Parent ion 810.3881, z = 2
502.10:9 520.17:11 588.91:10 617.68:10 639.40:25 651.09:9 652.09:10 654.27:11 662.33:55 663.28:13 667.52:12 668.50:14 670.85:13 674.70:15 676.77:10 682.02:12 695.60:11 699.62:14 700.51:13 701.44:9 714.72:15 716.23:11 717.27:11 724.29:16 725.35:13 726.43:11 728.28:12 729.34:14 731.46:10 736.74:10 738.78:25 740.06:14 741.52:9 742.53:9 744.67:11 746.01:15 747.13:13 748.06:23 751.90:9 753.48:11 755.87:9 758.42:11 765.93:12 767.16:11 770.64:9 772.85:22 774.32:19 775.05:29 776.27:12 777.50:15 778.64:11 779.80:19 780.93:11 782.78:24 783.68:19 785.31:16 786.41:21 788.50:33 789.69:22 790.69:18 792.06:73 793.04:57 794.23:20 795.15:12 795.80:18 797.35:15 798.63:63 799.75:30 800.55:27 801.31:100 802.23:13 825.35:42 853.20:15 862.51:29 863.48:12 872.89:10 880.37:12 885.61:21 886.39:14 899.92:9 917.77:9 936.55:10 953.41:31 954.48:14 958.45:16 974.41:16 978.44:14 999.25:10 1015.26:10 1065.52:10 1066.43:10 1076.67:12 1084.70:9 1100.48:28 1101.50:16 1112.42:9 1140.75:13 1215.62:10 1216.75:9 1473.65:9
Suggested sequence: IGSFDFQYGGQSSVK (99%)
Mods: none | Chemical formula: C73H106N18O24 | Theoretical neutral mass: 1618.7627 Da | Precursor error: -0.7 ppm | Explained intensity: 21% | Measured neutral mass: 1618.762 Da | Residues whose order the peaks leave open: I1-F4, G10-V14
Interpreted peaks: b5-18 at 502.10; b5 at 520.17; y7 at 662.33; y7 isotope at 663.28; p-18(2+) at 801.31; y8 at 825.35; y9 at 953.41; y9 isotope at 954.48; b8 at 958.45; b9 at 1015.26; y10 at 1100.48; y10 isotope at 1101.50; y11 at 1215.62; y11 isotope at 1216.75; b14 at 1473.65

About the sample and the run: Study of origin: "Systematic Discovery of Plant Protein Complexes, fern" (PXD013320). Source organism: Ceratopteris richardii. Conditions of this sample: run type: fraction series; material: frond extract; extract: native extract, size exclusion chromatography. Protease: trypsin. MS instrument: Orbitrap Fusion. Fragment tolerance: 0.5 m/z.